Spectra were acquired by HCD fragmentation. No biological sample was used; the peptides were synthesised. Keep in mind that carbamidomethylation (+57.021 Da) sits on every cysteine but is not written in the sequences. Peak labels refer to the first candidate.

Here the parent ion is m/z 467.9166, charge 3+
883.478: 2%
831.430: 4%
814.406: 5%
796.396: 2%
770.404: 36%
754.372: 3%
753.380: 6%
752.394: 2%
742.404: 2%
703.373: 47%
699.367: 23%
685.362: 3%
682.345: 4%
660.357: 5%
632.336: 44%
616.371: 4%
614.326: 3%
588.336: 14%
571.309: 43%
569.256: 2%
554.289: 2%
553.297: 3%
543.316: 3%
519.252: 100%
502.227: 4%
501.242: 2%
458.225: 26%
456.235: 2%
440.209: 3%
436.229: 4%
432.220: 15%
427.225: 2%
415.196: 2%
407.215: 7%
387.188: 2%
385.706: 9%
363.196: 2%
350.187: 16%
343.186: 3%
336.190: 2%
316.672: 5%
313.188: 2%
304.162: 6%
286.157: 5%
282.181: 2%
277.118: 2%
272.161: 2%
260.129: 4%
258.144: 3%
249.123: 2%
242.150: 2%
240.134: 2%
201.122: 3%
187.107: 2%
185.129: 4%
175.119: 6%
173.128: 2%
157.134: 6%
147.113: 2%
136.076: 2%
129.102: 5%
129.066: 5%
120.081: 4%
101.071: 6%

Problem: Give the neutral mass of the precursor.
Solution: The value is 1400.728 Da, the product of (m/z − 1.00728) and 3.

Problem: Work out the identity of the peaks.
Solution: y1 at 175.119, y2 at 304.162, y3 at 432.220, y4 at 519.252, y4++ at 260.129, y5 at 632.336, y5++ at 316.672, y6 at 703.373, y7 at 831.430, b2 at 258.144, b3 at 387.188, b4 at 458.225, b5 at 571.309, b5++ at 286.157, b6 at 699.367, b6++ at 350.187, b7 at 770.404, b7++ at 385.706, y3-NH3 at 415.196, y4-H2O at 501.242, y4-NH3 at 502.227, y6-H2O at 685.362, y6-H2O++ at 343.186, y7-NH3 at 814.406, y7-H2O++ at 407.215, b2-H2O at 240.134, b4-H2O at 440.209, b5-H2O at 553.297, b6-NH3 at 682.345, b7-H2O at 752.394, b7-NH3 at 753.380, a5 at 543.316, a7 at 742.404, int. AL-CO at 157.134, int. LS-CO at 173.128, int. AL at 185.129, int. LS at 201.122, int. LQ at 242.150, int. ALS at 272.161, int. ALQ at 313.188, imm. Q at 101.071

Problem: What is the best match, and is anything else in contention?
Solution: KEEALQALSQER
P(correct): 99%